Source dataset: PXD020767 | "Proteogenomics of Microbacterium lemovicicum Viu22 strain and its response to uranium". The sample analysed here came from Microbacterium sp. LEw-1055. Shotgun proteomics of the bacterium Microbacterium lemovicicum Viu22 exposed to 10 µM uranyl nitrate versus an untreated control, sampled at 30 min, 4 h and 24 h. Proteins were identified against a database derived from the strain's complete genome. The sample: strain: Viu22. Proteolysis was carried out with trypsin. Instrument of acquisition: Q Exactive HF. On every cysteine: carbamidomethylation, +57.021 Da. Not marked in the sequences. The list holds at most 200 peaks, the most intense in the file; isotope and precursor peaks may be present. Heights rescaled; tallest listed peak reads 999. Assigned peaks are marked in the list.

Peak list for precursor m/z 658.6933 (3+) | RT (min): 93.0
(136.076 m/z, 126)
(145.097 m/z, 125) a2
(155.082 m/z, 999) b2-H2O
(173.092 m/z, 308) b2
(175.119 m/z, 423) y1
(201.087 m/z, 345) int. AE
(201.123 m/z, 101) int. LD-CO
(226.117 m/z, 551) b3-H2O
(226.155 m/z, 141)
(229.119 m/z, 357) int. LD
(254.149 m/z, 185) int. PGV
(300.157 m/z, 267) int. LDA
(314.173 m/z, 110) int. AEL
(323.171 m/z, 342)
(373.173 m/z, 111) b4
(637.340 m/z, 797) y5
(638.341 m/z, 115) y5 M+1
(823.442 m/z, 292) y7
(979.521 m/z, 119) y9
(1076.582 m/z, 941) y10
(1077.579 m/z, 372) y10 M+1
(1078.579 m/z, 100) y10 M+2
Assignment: ATAELLDALPGVSVPHLDR
Reliability: 0.90
Theoretical neutral mass: 1973.0582 Da | Error: -0.1 ppm | Neutral mass: 1973.058 Da | Stretches of unproven order: A1-T2, A3-E4, L5-L9, G11-V12, S13-V14, P15-D18